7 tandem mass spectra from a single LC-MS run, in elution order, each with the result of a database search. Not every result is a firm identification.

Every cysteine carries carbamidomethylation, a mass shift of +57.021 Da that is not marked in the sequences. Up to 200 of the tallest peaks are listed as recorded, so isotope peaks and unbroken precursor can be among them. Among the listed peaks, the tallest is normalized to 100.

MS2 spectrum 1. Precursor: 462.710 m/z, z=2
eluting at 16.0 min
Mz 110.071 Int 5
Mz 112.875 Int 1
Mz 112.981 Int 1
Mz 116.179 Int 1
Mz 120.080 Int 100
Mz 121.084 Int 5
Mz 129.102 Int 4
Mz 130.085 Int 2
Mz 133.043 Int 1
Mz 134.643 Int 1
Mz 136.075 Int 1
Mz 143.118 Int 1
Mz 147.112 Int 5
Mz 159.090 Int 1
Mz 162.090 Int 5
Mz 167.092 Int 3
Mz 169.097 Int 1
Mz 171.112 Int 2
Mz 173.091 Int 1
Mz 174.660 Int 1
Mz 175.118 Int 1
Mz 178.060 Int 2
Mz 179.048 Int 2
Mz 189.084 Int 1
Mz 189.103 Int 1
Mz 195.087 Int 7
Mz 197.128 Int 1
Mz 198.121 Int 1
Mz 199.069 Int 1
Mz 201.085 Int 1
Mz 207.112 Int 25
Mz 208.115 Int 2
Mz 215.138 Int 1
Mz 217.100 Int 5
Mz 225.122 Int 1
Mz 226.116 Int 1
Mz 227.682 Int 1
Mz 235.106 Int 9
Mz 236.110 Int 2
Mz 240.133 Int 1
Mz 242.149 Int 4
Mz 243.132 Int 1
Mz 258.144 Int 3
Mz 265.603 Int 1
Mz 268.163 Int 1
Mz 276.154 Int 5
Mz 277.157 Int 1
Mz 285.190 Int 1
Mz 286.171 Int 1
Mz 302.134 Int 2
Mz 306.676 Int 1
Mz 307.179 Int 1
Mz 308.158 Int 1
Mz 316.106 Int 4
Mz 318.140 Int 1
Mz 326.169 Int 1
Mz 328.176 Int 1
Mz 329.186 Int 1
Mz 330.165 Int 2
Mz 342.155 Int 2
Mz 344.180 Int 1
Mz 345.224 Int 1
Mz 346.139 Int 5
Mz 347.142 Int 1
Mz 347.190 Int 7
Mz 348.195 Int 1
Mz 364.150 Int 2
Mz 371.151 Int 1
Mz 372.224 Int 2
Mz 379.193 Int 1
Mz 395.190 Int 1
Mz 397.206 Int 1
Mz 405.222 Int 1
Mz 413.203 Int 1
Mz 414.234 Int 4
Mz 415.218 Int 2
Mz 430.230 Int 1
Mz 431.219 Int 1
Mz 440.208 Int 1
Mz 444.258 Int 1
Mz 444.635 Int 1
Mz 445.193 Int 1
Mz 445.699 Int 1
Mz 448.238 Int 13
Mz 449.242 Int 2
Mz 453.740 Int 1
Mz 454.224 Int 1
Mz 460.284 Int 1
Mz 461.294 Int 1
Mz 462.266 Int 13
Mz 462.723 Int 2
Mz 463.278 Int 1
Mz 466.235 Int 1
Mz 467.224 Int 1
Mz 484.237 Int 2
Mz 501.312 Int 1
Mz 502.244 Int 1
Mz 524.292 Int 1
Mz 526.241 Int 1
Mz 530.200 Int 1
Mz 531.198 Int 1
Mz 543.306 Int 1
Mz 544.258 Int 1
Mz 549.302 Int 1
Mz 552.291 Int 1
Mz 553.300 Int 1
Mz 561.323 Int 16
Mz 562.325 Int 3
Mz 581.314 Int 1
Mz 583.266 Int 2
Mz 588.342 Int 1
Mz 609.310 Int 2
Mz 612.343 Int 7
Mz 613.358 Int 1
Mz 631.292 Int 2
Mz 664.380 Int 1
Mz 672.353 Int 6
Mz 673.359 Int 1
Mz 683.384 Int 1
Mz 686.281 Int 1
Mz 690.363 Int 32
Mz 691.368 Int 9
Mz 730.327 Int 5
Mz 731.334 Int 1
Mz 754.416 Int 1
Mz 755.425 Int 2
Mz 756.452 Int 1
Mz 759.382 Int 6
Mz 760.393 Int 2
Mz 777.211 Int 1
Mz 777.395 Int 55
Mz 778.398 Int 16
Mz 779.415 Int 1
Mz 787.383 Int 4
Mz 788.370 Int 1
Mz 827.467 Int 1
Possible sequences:
1. GHFGPIHC, probability 0.55
2. anything else, probability 0.45
Peak annotations: y1 (179.048); y2 (316.106); y4 (526.241); y5 (583.266); y6 (730.327); b2 (195.087); b3 (342.155); b6 (609.310); a2 (167.092); a6 (581.314); GPI internal (268.163); GPIH internal (405.222); imm(H) (110.071); imm(F) (120.080); imm(C(cam)) (133.043); imm(F) iso1 (121.084); y6 iso1 (731.334)

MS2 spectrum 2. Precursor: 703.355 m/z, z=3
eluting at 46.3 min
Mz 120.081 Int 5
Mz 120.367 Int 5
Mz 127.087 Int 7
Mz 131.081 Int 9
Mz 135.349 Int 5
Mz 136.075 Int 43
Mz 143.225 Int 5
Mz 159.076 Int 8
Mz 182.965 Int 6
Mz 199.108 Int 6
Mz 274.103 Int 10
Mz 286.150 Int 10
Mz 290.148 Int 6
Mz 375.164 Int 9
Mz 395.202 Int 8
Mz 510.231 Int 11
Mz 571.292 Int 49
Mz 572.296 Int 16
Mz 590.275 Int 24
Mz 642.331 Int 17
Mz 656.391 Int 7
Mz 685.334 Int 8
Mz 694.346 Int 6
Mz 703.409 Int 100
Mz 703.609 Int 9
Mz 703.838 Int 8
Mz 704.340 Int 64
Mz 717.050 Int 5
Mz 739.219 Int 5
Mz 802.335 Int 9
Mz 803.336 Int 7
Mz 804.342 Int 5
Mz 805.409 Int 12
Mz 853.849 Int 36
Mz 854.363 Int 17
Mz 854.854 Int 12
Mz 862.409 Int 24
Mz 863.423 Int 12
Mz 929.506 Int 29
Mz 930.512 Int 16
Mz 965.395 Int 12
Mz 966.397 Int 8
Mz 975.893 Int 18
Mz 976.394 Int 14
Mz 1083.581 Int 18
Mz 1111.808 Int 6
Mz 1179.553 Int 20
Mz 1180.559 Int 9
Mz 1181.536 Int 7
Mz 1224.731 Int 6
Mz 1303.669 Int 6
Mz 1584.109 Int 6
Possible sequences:
1. IPPPGLQPEPGYGYAPNQGR, probability 0.90
Calculated monoisotopic mass: 2107.0487 Da
Protein match: Lipoma-preferred partner (LPP, Q93052)
Stretches of unproven order: I1-E9, P10-G11, P16-R20
Peak annotations: y5 (571.292); y5(2+) (286.150); y6 (642.331); y8 (862.409); y11 (1179.553); y11(2+) (590.275); b9 (929.506); b11 (1083.581); b13 (1303.669); PGYG internal (375.164); imm(Y) (136.075); y5 iso1 (572.296); b9 iso1 (930.512); y11 iso1 (1180.559)

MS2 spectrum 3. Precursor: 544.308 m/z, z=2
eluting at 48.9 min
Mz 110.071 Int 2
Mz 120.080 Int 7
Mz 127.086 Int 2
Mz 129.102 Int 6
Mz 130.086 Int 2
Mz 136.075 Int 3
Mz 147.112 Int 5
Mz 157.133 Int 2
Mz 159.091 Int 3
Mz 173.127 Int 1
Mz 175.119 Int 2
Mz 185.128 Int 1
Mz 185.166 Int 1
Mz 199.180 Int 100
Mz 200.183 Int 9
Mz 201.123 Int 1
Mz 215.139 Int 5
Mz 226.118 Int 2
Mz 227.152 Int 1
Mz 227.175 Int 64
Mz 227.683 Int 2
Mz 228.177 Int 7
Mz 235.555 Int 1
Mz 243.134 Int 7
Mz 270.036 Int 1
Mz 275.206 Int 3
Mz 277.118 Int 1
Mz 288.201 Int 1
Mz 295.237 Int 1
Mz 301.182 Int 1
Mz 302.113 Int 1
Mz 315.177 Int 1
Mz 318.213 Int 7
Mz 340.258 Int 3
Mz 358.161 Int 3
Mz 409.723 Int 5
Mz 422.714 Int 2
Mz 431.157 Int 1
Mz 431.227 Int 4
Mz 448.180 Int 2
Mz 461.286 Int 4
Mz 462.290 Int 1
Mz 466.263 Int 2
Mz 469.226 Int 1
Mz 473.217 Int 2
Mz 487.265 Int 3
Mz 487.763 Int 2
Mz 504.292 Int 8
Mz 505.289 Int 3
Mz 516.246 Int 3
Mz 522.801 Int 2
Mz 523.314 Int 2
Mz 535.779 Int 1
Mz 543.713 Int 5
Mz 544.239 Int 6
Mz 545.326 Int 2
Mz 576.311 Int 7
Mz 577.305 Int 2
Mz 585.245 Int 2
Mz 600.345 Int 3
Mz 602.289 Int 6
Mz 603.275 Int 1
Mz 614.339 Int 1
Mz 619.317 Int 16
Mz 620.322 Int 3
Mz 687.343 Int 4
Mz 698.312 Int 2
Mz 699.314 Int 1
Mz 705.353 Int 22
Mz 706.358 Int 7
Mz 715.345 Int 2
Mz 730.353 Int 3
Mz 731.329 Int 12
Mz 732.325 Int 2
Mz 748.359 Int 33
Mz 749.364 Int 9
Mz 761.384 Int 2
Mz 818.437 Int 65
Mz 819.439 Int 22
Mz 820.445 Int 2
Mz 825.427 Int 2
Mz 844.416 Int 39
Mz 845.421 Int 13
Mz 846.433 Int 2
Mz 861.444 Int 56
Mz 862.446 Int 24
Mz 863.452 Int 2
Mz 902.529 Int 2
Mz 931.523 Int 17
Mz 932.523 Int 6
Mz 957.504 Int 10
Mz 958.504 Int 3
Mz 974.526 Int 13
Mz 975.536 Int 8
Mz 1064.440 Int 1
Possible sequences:
1. ILIEDWK(+43.01)K, probability 0.90
Calculated monoisotopic mass: 1086.6073 Da
Protein match: Glucosidase 2 subunit beta (PRKCSH, P14314)
Stretches of unproven order: none
Peak annotations: y1 (147.112); y2 (318.213); y3 (504.292); y4 (619.317); y5 (748.359); y6 (861.444); y6(2+) (431.227); y7 (974.526); b2 (227.175); b3 (340.258); y1-18 (129.102); y1-17 (130.086); y3-17 (487.265); y4-17 (602.289); y5-18 (730.353); y5-17 (731.329); y6-17 (844.416); y6-17(2+) (422.714); y7-17 (957.504); a2 (199.180); IE-28 internal (215.139); IE internal (243.134); DW internal (302.113); IED internal (358.161); EDW internal (431.157); DWK(+43.01) internal (473.217); IEDW internal (544.239); imm(W) (159.091); a2 iso1 (200.183); b2 iso1 (228.177); y4 iso1 (620.322); y5 iso1 (749.364); y6-17 iso1 (845.421); y6 iso1 (862.446); y6 iso2 (863.452); y7-17 iso1 (958.504); y7 iso1 (975.536)

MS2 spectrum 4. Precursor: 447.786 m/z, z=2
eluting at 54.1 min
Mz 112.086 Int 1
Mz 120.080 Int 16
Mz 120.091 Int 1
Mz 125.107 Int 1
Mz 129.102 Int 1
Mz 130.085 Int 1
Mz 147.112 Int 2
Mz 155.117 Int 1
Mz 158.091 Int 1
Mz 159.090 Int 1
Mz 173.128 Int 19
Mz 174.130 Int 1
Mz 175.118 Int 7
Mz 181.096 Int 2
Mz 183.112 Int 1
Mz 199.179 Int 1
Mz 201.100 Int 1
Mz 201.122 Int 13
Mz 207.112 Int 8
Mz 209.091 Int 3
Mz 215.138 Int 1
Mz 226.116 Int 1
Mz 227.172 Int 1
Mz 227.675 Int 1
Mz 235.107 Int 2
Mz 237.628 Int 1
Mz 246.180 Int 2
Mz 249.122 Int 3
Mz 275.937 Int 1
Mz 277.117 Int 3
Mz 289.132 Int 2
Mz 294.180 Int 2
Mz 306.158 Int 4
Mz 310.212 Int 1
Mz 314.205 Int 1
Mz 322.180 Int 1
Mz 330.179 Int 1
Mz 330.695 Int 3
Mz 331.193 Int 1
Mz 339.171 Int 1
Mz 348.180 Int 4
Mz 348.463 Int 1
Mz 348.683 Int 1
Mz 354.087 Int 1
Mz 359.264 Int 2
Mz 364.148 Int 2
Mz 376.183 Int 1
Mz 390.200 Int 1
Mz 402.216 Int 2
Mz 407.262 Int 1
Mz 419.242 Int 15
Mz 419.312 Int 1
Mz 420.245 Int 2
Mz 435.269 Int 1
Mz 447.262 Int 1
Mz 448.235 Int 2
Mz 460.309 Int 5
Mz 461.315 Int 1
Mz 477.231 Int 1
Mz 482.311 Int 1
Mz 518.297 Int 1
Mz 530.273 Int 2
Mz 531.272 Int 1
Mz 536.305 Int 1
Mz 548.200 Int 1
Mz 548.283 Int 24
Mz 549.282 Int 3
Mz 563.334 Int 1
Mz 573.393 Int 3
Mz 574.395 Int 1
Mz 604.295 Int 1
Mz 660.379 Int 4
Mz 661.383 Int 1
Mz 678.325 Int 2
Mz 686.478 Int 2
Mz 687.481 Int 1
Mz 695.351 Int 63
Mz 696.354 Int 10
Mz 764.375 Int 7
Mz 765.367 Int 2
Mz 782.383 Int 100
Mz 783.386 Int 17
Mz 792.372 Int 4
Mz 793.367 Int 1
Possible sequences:
1. (-18.01)-EPLLTLVK, probability 0.40
2. anything else, probability 0.60
Peak annotations: y1 (147.112); y2 (246.180); y3 (359.264); y4 (460.309); y5 (573.393); y6 (686.478); b2 (209.091); b5 (536.305); y1-18 (129.102); y1-17 (130.085); b5-18 (518.297); a2 (181.096); a3 (294.180); y4 iso1 (461.315); y5 iso1 (574.395); y6 iso1 (687.481)

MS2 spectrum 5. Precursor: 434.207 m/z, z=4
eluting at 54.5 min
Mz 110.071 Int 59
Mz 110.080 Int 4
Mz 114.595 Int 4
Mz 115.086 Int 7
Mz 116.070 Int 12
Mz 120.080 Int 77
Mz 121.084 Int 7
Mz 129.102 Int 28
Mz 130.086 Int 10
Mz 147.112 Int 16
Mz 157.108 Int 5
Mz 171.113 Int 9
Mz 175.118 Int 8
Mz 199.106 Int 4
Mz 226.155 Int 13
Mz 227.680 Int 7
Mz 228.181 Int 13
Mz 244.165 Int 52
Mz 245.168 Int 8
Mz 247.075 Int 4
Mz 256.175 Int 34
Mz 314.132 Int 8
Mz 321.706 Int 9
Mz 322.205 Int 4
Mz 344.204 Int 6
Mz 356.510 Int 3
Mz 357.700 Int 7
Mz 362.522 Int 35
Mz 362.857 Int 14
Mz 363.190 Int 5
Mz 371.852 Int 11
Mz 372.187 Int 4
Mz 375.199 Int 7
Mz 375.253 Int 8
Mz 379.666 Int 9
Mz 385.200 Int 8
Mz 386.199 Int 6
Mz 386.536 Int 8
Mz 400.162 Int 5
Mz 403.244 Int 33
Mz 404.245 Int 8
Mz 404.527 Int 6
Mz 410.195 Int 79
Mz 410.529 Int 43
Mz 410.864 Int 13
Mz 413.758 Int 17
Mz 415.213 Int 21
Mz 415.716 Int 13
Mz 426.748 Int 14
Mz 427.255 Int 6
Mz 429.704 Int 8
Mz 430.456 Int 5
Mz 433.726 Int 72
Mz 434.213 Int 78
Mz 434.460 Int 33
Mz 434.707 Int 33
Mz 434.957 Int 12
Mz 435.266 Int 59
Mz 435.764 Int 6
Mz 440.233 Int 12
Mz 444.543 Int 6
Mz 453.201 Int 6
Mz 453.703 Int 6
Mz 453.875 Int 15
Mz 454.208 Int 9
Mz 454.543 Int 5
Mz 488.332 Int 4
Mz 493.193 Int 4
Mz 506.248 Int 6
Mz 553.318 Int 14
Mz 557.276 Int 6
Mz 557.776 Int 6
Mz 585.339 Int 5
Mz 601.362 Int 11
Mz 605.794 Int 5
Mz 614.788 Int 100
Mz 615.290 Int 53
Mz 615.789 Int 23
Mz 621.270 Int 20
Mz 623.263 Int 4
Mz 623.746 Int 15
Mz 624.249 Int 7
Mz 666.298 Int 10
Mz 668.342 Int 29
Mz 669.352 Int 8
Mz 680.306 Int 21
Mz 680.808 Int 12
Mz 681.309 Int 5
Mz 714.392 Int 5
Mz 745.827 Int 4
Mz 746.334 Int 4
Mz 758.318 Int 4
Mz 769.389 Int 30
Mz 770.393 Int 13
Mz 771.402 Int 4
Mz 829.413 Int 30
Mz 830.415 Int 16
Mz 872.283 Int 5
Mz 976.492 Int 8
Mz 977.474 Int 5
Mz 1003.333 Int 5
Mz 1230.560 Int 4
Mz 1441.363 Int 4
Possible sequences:
1. RVFIT(-18.01)DDFHDMMPK, probability 0.50
2. RVFITD(-18.01)DFHDMMPK, probability 0.35
3. anything else, probability 0.15
Protein match: Endoplasmin (HSP90B1, P14625)
Peak annotations (best match): y1 (147.112); y2 (244.165); y3 (375.199); y4 (506.248); y5 (621.270); y6 (758.318); y6(2+) (379.666); y7(2+) (453.201); y11(2+) (666.298); b2 (256.175); b3 (403.244); b6 (714.392); b6(2+) (357.700); b7 (829.413); b7(2+) (415.213); b8 (976.492); b9(2+) (557.276); b9(3+) (371.852); b10(2+) (614.788); b10(3+) (410.195); b11(2+) (680.306); b11(3+) (453.875); b12(2+) (745.827); y1-18 (129.102); y1-17 (130.086); y2-18 (226.155); b2-17(2+) (120.080); b10-18(2+) (605.794); a2 (228.181); a3 (375.253); precursor-18(4+) (429.704); DM internal (247.075); DFH internal (400.162); imm(H) (110.071); y2 iso1 (245.168); b9(3+) iso1 (372.187); b3 iso1 (404.245); b10(3+) iso1 (410.529); b10(3+) iso2 (410.864); b7(2+) iso1 (415.716); y7(2+) iso1 (453.703); b11(3+) iso1 (454.208); b11(3+) iso2 (454.543); b9(2+) iso1 (557.776); b10(2+) iso1 (615.290); b10(2+) iso2 (615.789); b11(2+) iso1 (680.808); b11(2+) iso2 (681.309); b12(2+) iso1 (746.334); b7 iso1 (830.415)

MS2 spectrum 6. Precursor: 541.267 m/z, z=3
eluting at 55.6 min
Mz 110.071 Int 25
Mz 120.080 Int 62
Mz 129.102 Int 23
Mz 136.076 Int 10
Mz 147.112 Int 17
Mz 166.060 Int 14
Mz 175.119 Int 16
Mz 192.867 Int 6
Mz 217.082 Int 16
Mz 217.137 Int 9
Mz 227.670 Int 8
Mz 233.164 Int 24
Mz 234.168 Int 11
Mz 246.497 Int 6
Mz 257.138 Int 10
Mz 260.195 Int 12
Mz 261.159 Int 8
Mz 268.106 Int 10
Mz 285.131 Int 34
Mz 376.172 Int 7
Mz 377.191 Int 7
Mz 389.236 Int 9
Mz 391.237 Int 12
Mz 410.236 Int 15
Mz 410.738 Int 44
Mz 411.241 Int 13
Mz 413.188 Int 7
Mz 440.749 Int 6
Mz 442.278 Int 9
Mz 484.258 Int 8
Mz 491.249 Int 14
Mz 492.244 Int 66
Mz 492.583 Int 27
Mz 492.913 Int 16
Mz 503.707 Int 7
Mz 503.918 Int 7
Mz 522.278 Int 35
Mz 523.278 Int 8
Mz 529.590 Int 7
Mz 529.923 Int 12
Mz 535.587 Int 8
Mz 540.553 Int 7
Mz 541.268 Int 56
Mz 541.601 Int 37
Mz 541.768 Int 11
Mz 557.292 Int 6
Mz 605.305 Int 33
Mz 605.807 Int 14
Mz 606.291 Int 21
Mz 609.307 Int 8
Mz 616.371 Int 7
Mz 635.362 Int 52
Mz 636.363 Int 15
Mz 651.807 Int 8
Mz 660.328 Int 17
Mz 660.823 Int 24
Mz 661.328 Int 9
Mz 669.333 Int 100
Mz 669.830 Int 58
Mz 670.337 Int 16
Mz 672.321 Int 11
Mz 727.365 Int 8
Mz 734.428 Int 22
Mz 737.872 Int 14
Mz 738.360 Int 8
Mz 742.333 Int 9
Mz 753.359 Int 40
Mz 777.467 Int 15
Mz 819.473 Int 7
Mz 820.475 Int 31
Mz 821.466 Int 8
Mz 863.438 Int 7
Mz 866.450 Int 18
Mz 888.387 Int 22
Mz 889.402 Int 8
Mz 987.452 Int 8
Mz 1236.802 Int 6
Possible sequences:
1. FHQLDIDDLQSIR and a sodium ion in place of a proton (+21.982 Da), position not fixed by the fragments, probability 0.90
Peak annotations: y1 (175.119); y5 (616.371); y6(2+) (377.191); y8(2+) (491.249); y10(2+) (605.305); y11(2+) (669.333); y12(2+) (737.872); y12(3+) (492.244); b2 (285.131); b3 (413.188); b8(2+) (503.707); y11-18(2+) (660.328); y11-17(2+) (660.823); a2 (257.138); precursor-17(3+) (535.587); precursor(3+) (541.268); imm(H) (110.071); imm(F) (120.080); y12(3+) iso1 (492.583); y12(3+) iso2 (492.913); precursor(3+) iso1 (541.601); y10(2+) iso1 (605.807); y11-17(2+) iso1 (661.328); y11(2+) iso1 (669.830); y11(2+) iso2 (670.337)

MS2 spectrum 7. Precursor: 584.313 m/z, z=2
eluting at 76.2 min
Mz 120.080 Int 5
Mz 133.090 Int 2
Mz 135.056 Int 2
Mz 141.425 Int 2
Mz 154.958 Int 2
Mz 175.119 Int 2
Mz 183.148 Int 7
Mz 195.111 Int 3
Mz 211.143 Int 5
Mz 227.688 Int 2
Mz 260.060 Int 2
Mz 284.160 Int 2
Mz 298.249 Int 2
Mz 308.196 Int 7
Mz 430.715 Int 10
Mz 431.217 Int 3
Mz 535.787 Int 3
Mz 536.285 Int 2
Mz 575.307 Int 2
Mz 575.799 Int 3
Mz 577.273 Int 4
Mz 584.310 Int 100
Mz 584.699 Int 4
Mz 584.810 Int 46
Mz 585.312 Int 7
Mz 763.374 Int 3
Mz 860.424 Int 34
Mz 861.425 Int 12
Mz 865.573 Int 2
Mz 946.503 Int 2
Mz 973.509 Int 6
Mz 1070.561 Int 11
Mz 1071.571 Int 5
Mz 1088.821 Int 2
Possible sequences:
1. PPLPSVMSPSR, probability 0.99
Calculated monoisotopic mass: 1166.6118 Da
Protein match: Arfaptin-1 (ARFIP1, P53367)
Stretches of unproven order: S5-V6, M7-S10
Peak annotations: y1 (175.119); y5 (577.273); y7 (763.374); y8 (860.424); y8(2+) (430.715); y9 (973.509); y10 (1070.561); y10(2+) (535.787); b2 (195.111); b3 (308.196); precursor-18(2+) (575.307); precursor-17(2+) (575.799); precursor(2+) (584.310); PL-28 internal (183.148); PL internal (211.143); PSV internal (284.160); y8(2+) iso1 (431.217); y10(2+) iso1 (536.285); precursor(2+) iso1 (584.810); precursor(2+) iso2 (585.312); y8 iso1 (861.425); y10 iso1 (1071.571)

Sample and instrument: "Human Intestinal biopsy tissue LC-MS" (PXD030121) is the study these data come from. Origin (species): Homo sapiens. Recorded for this sample: material: colon biopsy tissue; clinical group: severe ulcerative colitis; treatment: none (no infliximab history). The proteins had been digested by trypsin. Which instrument and fragmentation? Orbitrap Exploris 480 and HCD.